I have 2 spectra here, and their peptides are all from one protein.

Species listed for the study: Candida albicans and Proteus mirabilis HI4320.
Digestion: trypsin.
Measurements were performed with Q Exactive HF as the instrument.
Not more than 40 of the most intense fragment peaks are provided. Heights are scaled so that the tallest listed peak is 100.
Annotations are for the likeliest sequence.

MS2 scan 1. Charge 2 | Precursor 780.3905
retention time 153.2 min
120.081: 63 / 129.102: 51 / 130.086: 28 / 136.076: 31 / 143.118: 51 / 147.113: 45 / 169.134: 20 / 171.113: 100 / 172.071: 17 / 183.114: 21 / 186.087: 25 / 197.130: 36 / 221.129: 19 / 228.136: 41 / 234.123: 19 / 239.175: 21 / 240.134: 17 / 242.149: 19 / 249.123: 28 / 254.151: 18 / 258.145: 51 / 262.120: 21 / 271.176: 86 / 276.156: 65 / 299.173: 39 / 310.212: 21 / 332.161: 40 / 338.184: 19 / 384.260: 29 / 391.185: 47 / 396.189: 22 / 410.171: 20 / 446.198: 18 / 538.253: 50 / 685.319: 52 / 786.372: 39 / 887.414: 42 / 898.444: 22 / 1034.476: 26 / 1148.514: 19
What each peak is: 147.113 [y1 +K]; 276.156 [y2 +E]; 391.185 [y3 +D]; 538.253 [y4 +F]; 685.319 [y5 +F]; 786.372 [y6 +T]; 887.414 [y7 +T]; 1034.476 [y8 +F]; 1148.514 [y9 +N]; 171.113 [b2 +LG]; 242.149 [b3 +A]; 299.173 [b4 +G]; 129.102 [y1-H2O]; 130.086 [y1-NH3]; 258.145 [y2-H2O]; 143.118 [a2]; 271.176 [a4]; 186.087 [int(GAG)]; 221.129 [int(FT-CO)]; 228.136 [int(LN)]; 234.123 [int(NF-CO)]; 249.123 [int(FT)]; 262.120 [int(NF)]; 396.189 [int(TFF)]; 410.171 [int(FFD)]; 120.081 [imm. F]
Match: LGAGLNFTTFFDEK - 0.99

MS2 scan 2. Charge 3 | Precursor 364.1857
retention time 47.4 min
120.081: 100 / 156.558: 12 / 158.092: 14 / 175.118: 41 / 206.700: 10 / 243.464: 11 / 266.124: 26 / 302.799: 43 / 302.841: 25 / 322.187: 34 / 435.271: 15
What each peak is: 175.118 [y1 +R]; 322.187 [y2 +F]; 435.271 [y3 +L]; 266.124 [b2 +HQ]; 158.092 [y1-NH3]; 120.081 [imm. F]
Match: HQAGDFLFR - 0.99

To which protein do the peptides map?
Outer membrane protein W (ompW, B4EWI0, Proteus mirabilis).

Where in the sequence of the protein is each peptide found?
HQAGDFLFR (22-30), LGAGLNFTTFFDEK (119-132).

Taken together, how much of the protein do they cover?
In residues: 23 of 213, or 11%.